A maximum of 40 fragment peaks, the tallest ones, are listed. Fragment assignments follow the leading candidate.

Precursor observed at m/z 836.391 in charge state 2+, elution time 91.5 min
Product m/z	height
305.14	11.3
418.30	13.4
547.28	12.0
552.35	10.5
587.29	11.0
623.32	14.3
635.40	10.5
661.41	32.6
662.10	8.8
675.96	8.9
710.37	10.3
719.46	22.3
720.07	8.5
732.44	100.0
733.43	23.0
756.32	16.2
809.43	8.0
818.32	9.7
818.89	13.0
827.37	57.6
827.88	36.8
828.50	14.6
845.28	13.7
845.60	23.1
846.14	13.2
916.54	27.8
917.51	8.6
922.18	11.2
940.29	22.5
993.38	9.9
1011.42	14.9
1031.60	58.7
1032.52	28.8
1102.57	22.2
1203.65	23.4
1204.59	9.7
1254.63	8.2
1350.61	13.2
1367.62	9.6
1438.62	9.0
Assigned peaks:
305.14: y3 +ASK
418.30: y4 +L
547.28: y5 +E
661.41: y6 +N
732.44: y7 +A
845.60: y8 +I
916.54: y9 +A
1031.60: y10 +D
1102.57: y11 +A
1203.65: y12 +T
675.96: y13 2+ +M(+15.99)
719.46: y14 2+ +S
756.32: b7
940.29: b9 +AI
1011.42: b10 +A
1254.63: b12 +NE
1367.62: b13 +L
1438.62: b14 +A
710.37: y14-H2O 2+
623.32: b6-H2O
809.43: b8-H2O
993.38: b10-H2O
1350.61: y13 or b13-NH3
827.88: prec-H2O 2+
733.43: y7 isotope
917.51: y9 isotope
1032.52: y10 isotope
1204.59: y12 isotope
ID: YASM(+15.99)TADAIANELASK (very strong, 99%)
Modified residues: oxidation on M4 | Chemical formula: C70H114N18O27S | Theoretical neutral mass: 1670.7822 Da | Intensity explained: 77% | Taxon: Prymnesium parvum | Precursor neutral mass: 1670.767 Da | Stretches of unproven order: Y1-A2, S15-K16

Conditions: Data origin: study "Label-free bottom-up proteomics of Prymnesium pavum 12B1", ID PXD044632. The sample was taken from Prymnesium parvum. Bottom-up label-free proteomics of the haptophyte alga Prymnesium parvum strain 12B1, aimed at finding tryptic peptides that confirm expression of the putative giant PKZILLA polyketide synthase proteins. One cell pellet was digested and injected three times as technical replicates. The sample: strain: 12B1; material: lyophilized cell pellet; extract: tryptic peptides (urea/SDS lysate). The protein sample was treated with trypsin for digestion. Fragment spectra were generated by CID and measured on Orbitrap Fusion. Fragments were measured at unit resolution, so match them within 0.5 m/z.